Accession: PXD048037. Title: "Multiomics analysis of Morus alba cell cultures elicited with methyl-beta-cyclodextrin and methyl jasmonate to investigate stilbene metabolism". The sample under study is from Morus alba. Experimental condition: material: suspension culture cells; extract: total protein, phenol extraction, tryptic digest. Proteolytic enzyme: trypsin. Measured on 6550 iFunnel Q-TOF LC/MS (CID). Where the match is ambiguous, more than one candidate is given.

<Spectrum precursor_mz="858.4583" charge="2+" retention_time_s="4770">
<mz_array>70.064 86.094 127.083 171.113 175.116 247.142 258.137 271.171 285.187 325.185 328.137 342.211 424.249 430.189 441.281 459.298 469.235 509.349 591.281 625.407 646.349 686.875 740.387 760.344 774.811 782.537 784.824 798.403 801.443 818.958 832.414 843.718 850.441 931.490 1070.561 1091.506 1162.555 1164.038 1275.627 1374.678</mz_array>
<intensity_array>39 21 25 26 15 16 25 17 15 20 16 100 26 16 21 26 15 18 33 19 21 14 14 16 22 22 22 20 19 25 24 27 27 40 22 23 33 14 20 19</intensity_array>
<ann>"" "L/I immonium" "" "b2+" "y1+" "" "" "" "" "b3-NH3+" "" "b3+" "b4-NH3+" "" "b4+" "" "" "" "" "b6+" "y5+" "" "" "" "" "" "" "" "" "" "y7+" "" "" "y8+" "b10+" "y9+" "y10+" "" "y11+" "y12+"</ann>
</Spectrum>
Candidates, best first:
1. GLK(carb)VIAC(cam)VGETLEQR - medium, 75%
2. (carb)-GLKVIAC(cam)VGETLEQR - very low, 10%
The doubt is over which residue is modified.
Observed mass: 1714.902 Da